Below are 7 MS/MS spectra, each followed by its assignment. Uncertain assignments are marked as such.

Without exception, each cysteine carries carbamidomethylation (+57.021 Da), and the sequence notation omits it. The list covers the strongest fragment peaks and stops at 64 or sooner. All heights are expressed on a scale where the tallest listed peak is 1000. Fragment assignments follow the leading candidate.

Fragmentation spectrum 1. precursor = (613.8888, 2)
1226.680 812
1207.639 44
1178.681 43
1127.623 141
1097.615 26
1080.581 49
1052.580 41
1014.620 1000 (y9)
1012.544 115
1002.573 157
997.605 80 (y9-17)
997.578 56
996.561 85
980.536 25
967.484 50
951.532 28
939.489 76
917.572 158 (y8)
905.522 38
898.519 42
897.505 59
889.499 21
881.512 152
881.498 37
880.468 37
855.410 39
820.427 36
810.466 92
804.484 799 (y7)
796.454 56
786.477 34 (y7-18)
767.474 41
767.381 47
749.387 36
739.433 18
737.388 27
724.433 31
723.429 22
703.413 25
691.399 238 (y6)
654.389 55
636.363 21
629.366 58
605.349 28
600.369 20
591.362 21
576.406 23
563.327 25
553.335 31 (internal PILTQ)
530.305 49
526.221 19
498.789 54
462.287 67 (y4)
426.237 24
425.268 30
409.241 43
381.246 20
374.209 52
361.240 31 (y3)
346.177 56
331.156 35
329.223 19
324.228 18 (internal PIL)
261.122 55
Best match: LVPILTQTLTK
Conf.: near certain
Alternative assignments: -

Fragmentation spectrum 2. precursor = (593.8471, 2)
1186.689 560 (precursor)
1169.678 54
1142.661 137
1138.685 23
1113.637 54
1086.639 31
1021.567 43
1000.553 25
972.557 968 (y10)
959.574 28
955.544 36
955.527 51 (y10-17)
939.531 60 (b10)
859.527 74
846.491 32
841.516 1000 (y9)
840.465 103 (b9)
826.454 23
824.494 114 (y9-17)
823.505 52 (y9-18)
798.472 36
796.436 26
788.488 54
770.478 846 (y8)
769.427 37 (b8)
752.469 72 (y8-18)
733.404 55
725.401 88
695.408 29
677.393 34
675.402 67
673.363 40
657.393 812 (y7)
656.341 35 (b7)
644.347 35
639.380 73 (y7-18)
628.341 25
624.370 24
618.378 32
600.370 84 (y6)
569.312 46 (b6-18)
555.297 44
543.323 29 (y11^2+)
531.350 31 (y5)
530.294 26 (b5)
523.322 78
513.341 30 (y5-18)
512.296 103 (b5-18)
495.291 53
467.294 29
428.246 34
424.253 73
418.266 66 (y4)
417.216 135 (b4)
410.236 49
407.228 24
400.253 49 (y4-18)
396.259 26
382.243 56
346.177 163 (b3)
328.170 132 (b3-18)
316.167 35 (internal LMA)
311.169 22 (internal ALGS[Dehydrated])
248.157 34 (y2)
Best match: TLMALGS[Dehydrated]LAVTK
Conf.: very likely
Alternative assignments: -

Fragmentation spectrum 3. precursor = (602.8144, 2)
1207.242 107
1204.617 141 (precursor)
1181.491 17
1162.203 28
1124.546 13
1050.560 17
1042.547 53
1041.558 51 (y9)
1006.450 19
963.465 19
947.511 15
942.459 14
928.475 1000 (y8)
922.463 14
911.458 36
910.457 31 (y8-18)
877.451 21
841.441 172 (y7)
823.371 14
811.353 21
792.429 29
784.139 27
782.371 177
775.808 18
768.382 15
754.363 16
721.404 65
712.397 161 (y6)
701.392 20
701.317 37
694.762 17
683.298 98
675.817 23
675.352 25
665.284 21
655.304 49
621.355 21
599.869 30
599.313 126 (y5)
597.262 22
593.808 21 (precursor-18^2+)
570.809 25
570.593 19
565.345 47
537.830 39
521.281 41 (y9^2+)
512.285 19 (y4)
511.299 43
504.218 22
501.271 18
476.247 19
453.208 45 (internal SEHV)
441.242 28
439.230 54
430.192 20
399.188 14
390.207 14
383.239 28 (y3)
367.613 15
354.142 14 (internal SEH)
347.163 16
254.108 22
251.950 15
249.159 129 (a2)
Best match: YLSELSEHVK
Conf.: near certain
Alternative assignments: -

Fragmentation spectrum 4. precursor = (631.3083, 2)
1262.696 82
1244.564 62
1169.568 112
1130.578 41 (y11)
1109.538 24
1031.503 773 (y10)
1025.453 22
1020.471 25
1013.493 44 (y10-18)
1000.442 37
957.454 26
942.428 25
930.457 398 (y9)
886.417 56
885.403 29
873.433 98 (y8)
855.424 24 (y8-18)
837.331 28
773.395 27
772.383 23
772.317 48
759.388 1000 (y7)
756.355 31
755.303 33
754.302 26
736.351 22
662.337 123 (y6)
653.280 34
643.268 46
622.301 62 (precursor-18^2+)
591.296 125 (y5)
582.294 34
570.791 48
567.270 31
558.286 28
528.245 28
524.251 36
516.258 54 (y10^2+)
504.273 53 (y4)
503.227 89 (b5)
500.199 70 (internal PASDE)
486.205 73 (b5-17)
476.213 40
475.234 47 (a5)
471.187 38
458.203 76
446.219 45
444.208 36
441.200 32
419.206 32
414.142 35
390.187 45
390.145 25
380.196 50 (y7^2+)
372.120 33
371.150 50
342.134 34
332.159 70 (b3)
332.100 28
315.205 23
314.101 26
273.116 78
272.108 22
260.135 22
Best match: MVTGNPASDEIK
Conf.: near certain
Alternative assignments: -

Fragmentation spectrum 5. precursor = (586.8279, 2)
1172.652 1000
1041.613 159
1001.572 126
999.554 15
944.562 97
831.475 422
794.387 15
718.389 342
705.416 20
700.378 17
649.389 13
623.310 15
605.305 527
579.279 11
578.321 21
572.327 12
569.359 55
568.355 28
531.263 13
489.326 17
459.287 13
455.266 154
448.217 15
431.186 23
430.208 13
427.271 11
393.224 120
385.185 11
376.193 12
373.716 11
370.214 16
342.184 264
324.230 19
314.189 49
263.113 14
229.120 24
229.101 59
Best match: none found

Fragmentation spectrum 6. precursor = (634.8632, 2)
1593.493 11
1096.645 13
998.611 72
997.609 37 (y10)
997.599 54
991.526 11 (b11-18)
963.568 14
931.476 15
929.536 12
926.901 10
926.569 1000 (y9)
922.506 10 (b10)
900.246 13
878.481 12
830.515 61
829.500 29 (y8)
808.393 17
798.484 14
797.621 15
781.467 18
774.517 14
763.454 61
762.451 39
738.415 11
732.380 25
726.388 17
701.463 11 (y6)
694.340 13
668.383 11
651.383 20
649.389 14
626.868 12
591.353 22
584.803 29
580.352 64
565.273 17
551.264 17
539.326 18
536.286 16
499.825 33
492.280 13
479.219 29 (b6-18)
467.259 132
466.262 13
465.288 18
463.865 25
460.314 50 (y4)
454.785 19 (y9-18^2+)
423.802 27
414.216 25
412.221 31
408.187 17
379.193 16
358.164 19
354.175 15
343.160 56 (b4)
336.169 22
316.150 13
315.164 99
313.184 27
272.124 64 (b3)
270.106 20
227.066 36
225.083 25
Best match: N[Deamidated]GVAPGAQILSIK
Conf.: very likely
Alternative assignments: -

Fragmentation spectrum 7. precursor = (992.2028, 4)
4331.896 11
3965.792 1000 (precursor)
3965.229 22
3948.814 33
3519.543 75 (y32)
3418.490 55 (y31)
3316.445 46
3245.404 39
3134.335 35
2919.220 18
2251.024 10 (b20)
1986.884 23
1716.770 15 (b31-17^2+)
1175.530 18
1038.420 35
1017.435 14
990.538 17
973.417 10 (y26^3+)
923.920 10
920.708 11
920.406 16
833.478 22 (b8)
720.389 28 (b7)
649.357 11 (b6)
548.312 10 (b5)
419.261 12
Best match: LYGITTALSQCPQGHNYCSVNN[Deamidated]GGCTHLCLATPGSR
Conf.: toss-up
Alternative assignments: LYGITTALSQCPQGHNYCSVN[Deamidated]NGGCTHLCLATPGSR, long shot

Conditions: The sample was prepared from Homo sapiens. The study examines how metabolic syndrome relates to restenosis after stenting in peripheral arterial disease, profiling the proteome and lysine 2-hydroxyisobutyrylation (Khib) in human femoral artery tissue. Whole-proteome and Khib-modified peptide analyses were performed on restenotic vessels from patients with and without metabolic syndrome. Digest: trypsin. Spectra from timsTOF Pro. The software merged each recognised isotope cluster into one peak at charge 1.